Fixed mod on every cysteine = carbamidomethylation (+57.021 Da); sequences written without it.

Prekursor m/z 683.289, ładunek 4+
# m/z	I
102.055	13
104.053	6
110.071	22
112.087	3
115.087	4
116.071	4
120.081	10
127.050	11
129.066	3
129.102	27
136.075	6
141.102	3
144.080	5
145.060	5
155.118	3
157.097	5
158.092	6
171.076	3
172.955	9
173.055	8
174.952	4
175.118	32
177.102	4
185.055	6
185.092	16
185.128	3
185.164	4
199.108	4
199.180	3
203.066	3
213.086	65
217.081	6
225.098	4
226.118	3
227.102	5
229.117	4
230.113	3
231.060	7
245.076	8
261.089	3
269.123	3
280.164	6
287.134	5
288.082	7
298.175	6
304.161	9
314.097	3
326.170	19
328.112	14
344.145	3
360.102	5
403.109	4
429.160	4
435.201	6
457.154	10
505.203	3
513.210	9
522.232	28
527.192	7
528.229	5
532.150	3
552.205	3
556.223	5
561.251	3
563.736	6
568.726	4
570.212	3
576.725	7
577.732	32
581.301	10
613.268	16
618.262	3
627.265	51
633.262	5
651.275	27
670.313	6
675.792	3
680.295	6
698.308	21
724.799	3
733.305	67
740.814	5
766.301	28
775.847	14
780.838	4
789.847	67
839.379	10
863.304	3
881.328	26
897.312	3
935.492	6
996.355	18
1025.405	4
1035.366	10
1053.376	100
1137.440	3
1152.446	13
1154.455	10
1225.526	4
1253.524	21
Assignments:
- y1 +R, 175.118
- y2 +E, 304.161
- y3 +M, 435.201
- y4 +S, 522.232
- y5 +E, 651.275
- y6 +D, 766.301
- y7 +D, 881.328
- y8 +D, 996.355
- y9 +G, 1053.376
- y9 2+, 527.192
- y10 +V, 1152.446
- y10 2+, 576.725
- y11 2+ +L, 633.262
- b5, 561.251
- b6 +H, 698.308
- b9 +PDD, 1025.405
- b9 2+, 513.210
- b10 +E, 1154.455
- b10 2+, 577.732
- b11 +V, 1253.524
- b11 2+, 627.265
- b12 2+ +P, 675.792
- b13 2+ +D, 733.305
- b14 2+ +L, 789.847
- b15 2+ +V, 839.379
- y1-NH3, 158.092
- y2-NH3, 287.134
- y4-NH3, 505.203
- y9-H2O, 1035.366
- b6-H2O, 680.295
- b10-H2O 2+, 568.726
- b11-H2O 2+, 618.262
- b14-H2O 2+, 780.838
- a6, 670.313
- a11, 1225.526
- int VG-CO, 129.102
- int GD-CO, 145.060
- int VG, 157.097
- int GD, 173.055
- int PD-CO, 185.092
- int DD-CO, 203.066
- int PD, 213.086
- int TD, 217.081
- int SH, 225.098
- int EV, 229.117
- int DD, 231.060
- int DE, 245.076
- int ME, 261.089
- int GDD, 288.082
- int EVP, 326.170
- int PDD, 328.112
- int DEV, 344.145
- int DDE, 360.102
- int GDDD, 403.109
- int PDDE, 457.154
- int PDDEV, 556.223
- Imm-E, 102.055
- Imm-M, 104.053
- Imm-H, 110.071
- Imm-R-NH3, 112.087
Interpretation: KTDESHPDDEVPDLVGDDDESMER
Confidence: confident
Elemental formula: C109H168N30O50S | Cleavages seen: 17 of 23 | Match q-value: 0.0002 | Residues the ladder does not order: K1-S5, P7-D9

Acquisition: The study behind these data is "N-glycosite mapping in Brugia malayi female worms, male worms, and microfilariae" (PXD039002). The origin of the sample is Brugia malayi. Conditions of this sample: material: whole worms; time: adult male; treatment: PNGase F deglycosylation in 18O water; extract: total tryptic peptides (no enrichment). Protein cleavage by trypsin. The mass spectrometer used for acquisition was Q Exactive.